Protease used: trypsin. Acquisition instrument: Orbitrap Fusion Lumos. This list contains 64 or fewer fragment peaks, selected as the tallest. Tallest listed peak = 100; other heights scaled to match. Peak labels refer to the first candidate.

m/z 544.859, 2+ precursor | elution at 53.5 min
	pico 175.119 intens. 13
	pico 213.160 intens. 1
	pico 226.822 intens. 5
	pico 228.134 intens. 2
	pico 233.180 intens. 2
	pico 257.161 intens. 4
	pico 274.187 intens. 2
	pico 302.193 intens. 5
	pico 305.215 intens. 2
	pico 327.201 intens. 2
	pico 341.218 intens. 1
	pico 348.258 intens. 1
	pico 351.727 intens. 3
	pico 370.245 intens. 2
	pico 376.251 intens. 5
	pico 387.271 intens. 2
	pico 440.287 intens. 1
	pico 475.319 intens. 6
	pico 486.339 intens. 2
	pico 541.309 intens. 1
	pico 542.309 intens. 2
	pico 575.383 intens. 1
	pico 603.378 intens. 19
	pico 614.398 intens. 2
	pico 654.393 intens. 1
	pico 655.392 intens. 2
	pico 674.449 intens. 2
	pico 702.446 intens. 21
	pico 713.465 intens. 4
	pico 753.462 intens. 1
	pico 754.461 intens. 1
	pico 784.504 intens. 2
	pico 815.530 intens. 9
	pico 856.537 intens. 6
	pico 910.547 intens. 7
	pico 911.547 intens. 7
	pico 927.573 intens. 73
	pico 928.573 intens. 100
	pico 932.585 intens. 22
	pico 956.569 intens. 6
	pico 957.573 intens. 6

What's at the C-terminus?
Arginine, written R.

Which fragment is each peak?
y1 +R (175.12) | y2 +V (274.19) | y3 +I (387.27) | y4 +V (486.34) | y5 +Q (614.40) | y6 +V (713.47) | b1 +(tmtpro)-A (376.25) | b2 +V (475.32) | b3 +Q (603.38) | b4 +V (702.45) | b5 +I (815.53) | y2-NH3 (257.16) | y3-NH3 (370.25) | a1 (348.26) | a3 (575.38) | a4 (674.45) | internal VQV (327.20) | internal QVI (341.22) | internal VQVI (440.29) | cleaved tag (305.22)

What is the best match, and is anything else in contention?
(tmtpro)-AVQVIVR
Match confidence: very strong, 99%

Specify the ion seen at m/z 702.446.
You are looking at b4 at m/z 702.446, which corresponds to the first 4 residues (AVQV), charge 1+.

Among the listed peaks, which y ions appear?
y1, y2, y3, y4, y5 and y6.